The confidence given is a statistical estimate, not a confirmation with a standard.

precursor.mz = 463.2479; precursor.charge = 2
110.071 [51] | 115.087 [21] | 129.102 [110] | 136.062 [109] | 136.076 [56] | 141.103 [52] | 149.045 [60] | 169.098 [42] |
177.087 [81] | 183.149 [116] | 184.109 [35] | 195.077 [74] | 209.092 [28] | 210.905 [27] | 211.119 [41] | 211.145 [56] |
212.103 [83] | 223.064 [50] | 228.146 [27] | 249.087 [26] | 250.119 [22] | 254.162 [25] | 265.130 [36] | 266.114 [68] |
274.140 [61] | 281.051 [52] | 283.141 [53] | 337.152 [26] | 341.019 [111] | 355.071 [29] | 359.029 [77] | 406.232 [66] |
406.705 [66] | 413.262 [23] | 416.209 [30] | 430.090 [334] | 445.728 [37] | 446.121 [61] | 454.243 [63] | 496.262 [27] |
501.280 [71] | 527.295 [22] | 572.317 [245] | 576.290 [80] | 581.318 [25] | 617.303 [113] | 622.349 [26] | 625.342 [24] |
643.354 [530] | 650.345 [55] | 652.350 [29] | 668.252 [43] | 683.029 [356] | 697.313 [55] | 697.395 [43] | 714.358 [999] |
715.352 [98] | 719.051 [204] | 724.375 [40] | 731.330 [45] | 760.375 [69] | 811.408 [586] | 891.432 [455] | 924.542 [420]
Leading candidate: NPAAARAPSA (high, 99%)
Mods: none
Molecular formula: C38H64N14O13
Theoretical neutral mass: 924.4777 Da
Cleavages seen: 7 of 9
Protein match: Treacle protein (TCOF1, Q13428)
Residues: 793-802
Organism: Homo sapiens
Ion assignments:
110.071 [51] (none) | 115.087 [21] (none) | 129.102 [110] (none) | 136.062 [109] (none) | 136.076 [56] (none) | 141.103 [52] (none) | 149.045 [60] (none) | 169.098 [42] (none) |
177.087 [81] (y2) | 183.149 [116] (none) | 184.109 [35] (a2) | 195.077 [74] (b2-NH3) | 209.092 [28] (none) | 210.905 [27] (none) | 211.119 [41] (none) | 211.145 [56] (none) |
212.103 [83] (b2) | 223.064 [50] (none) | 228.146 [27] (none) | 249.087 [26] (none) | 250.119 [22] (none) | 254.162 [25] (none) | 265.130 [36] (b3-H2O) | 266.114 [68] (b3-NH3) |
274.140 [61] (y3) | 281.051 [52] (none) | 283.141 [53] (b3) | 337.152 [26] (b4-NH3) | 341.019 [111] (none) | 355.071 [29] (none) | 359.029 [77] (none) | 406.232 [66] (none) |
406.705 [66] (none) | 413.262 [23] (none) | 416.209 [30] (none) | 430.090 [334] (none) | 445.728 [37] (none) | 446.121 [61] (none) | 454.243 [63] (p-H2O++) | 496.262 [27] (none) |
501.280 [71] (y5) | 527.295 [22] (none) | 572.317 [245] (y6) | 576.290 [80] (none) | 581.318 [25] (b6) | 617.303 [113] (none) | 622.349 [26] (none) | 625.342 [24] (y7-H2O) |
643.354 [530] (y7) | 650.345 [55] (none) | 652.350 [29] (b7) | 668.252 [43] (none) | 683.029 [356] (none) | 697.313 [55] (none) | 697.395 [43] (none) | 714.358 [999] (none) |
715.352 [98] (none) | 719.051 [204] (none) | 724.375 [40] (none) | 731.330 [45] (none) | 760.375 [69] (none) | 811.408 [586] (none) | 891.432 [455] (none) | 924.542 [420] (none)

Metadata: In terms of species, the sample is from Homo sapiens. Sample details: material: primary tumor tissue (colon); clinical group: colorectal adenocarcinoma; extract: HLA class I peptides (W6/32 immunoprecipitation). Data were acquired on peptides that had not been treated with a protease. Measured on Orbitrap Ascend.